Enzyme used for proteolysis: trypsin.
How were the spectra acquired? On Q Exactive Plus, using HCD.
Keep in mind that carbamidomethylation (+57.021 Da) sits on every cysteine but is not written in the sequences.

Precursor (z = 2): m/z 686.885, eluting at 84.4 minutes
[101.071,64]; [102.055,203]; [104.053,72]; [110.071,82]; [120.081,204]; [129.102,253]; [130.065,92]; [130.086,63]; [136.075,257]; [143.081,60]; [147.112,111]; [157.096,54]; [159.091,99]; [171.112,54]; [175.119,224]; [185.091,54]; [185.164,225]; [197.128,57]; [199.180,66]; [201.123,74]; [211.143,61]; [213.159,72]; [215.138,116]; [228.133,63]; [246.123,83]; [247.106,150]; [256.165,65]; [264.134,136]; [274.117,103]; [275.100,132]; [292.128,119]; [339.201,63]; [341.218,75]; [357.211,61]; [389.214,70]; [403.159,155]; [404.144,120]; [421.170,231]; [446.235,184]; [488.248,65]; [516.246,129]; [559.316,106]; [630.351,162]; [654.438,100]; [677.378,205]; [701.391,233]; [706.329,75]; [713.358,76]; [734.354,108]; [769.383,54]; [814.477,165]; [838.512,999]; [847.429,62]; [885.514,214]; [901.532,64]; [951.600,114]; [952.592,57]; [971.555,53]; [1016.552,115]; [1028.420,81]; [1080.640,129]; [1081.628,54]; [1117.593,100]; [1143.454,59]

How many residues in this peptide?
16 residues in total.

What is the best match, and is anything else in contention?
AALTMALAAIGGGAGK - secure

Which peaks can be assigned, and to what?
104.053 is immonium M | 129.102 is y1-H2O | 130.086 is y1-NH3 | 143.081 is b2 | 147.112 is y1 | 228.133 is IGG internal | 256.165 is b3 | 339.201 is b4-H2O | 357.211 is b4 | 389.214 is y5 | 446.235 is y6 | 488.248 is b5 | 559.316 is y7 | 630.351 is y8 | 701.391 is y9 | 814.477 is y10 | 885.514 is y11 | 1016.552 is y12 | 1117.593 is y13

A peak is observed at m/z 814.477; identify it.
Identity of m/z 814.477: y10 - the last 10 residues (LAAIGGGAGK), charge 1+.